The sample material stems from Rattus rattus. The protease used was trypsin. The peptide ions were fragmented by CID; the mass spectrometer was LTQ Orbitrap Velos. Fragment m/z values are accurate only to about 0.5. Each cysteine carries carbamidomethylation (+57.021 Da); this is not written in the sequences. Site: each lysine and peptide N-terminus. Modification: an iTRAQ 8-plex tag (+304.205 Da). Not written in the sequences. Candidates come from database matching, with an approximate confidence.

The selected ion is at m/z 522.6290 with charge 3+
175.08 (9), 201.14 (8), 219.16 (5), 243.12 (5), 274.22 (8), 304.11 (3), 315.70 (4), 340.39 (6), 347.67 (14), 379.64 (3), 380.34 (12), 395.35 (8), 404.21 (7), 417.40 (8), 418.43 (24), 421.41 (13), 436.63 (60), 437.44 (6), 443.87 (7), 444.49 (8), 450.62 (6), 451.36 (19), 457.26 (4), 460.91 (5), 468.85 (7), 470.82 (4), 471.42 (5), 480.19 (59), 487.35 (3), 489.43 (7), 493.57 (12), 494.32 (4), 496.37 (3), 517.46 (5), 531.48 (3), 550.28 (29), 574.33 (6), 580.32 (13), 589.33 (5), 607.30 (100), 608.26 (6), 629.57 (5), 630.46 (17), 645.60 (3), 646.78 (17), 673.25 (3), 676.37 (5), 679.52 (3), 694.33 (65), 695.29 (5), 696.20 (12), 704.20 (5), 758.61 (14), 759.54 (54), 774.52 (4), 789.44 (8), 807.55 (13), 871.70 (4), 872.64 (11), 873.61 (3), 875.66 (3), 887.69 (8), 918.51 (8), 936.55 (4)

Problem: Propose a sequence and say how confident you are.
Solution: {"LVLELSGEM[+15.9949]VR": "90%"}

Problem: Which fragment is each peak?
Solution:
175.08,y1
274.22,y2
421.41,y3
550.28,y4
607.30,y5
304.11,y5^2
694.33,y6
347.67,y6^2
807.55,y7
936.55,y8
468.85,y8^2
418.43,b1
517.46,b2
630.46,b3
759.54,b4
380.34,b4^2
872.64,b5
436.63,b5^2
480.19,b6^2
646.78,b9^2
589.33,y5-H2O
676.37,y6-H2O
789.44,y7-H2O
918.51,y8-H2O
489.43,a2
608.26,y5 13C
695.29,y6 13C
873.61,b5 13C

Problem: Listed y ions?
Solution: y1, y2, y3, y4, y5, y6, y7 and y8.

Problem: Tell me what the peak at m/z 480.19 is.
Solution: You are looking at b6^2 at m/z 480.19, which corresponds to the first 6 residues (LVLELS), charge 2+.

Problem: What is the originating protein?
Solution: NADH dehydrogenase [ubiquinone] iron-sulfur protein 2, mitochondrial (Ndufs2, Q641Y2, Rattus norvegicus), residues 97 to 107; number of other genes with the same peptide: 1.